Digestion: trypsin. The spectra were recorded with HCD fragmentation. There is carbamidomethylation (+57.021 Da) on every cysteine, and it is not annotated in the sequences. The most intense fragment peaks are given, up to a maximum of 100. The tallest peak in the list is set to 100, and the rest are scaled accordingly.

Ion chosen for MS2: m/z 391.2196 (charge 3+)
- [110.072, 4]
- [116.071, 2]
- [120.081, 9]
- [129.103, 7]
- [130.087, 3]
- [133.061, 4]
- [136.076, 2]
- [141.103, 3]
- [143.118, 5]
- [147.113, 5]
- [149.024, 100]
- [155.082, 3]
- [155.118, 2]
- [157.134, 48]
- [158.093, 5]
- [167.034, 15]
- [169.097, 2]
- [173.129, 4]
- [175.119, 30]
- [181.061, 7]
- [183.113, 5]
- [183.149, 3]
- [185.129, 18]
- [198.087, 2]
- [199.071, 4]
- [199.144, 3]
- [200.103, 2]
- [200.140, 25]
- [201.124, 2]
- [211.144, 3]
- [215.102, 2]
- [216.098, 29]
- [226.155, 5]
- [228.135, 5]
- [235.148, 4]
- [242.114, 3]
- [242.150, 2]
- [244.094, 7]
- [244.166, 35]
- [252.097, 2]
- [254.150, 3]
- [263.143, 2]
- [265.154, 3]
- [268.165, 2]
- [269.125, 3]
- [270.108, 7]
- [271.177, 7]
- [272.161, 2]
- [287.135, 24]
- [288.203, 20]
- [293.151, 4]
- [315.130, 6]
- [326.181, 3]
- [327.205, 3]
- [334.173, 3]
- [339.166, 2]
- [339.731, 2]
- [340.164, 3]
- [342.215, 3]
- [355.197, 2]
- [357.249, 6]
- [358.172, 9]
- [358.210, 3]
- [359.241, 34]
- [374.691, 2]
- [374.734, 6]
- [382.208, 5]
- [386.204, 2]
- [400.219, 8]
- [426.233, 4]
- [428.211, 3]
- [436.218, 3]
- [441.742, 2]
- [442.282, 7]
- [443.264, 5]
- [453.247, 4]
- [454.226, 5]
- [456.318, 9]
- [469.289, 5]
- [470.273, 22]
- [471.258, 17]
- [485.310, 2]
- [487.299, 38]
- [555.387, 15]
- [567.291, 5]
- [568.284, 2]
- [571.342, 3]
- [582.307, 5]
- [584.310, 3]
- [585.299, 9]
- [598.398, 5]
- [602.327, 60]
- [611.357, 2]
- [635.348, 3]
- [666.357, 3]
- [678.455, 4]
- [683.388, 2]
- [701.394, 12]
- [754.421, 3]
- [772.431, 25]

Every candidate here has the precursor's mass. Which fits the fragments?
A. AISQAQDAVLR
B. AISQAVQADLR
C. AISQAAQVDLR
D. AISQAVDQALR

Select D (AISQAVDQALR).

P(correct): 99%
Peak identities:
y1 +R: 175.119
y2 +L: 288.203
y3 +A: 359.241
y4 +Q: 487.299
y5 +D: 602.327
y6 +V: 701.394
y7 +A: 772.431
b2 +AI: 185.129
b3 +S: 272.161
b4 +Q: 400.219
b5 +A: 471.258
y1-NH3: 158.093
y2-NH3: 271.177
y3-NH3: 342.215
y4-H2O: 469.289
y4-NH3: 470.273
y5-H2O: 584.310
y5-NH3: 585.299
y5-NH3^2: 293.151
y6-H2O: 683.388
y7-H2O: 754.421
y8-H2O^2: 441.742
b3-H2O: 254.150
b4-H2O: 382.208
b5-H2O: 453.247
b5-NH3: 454.226
a2: 157.134
a3: 244.166
a5: 443.264
internal-IS-CO: 173.129
internal-IS-H2O: 183.113
internal-SQ-H2O: 198.087
internal-QA: 200.103
internal-IS: 201.124
internal-VD: 215.102
internal-SQ: 216.098
internal-DQ: 244.094
internal-SQA-H2O: 269.125
internal-SQA: 287.135
internal-DQA: 315.130
internal-SQAV: 386.204